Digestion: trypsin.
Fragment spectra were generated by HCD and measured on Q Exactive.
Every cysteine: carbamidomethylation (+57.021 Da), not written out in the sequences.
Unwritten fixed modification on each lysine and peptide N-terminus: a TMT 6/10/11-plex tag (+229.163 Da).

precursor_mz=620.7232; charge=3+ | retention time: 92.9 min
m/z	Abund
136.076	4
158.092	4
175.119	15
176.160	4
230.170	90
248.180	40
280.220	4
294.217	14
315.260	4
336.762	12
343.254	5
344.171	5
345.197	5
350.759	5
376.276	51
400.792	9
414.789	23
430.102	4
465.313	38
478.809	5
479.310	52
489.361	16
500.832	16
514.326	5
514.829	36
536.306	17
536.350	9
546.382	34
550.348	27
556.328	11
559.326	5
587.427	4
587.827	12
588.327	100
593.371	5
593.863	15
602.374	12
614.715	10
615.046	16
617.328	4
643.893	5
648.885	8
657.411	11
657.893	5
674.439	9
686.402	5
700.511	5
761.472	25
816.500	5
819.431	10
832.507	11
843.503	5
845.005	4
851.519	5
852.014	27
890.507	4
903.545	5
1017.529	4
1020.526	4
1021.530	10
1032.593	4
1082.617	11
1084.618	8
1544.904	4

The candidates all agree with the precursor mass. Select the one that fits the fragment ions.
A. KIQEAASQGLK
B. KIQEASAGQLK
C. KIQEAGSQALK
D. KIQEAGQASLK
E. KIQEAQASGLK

Candidate A.

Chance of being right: 0.99
Assignments: [(230.17, "intact tag"), (294.22, "b(1)++"), (350.76, "b(2)++"), (376.28, "y(1)"), (414.79, "b(3)++"), (479.31, "b(4)++"), (489.36, "y(2)"), (514.83, "b(5)++"), (546.38, "y(3)"), (550.35, "b(6)++"), (587.43, "b(1)"), (593.86, "b(7)++"), (614.72, "precursor-H2O+++"), (615.05, "precursor-NH3+++"), (648.89, "b(8)-H2O++"), (657.41, "y(4)-NH3"), (657.89, "b(8)++"), (674.44, "y(4)"), (686.40, "b(9)++"), (700.51, "b(2)"), (761.47, "y(5)"), (832.51, "y(6)"), (903.55, "y(7)"), (1032.59, "y(8)")]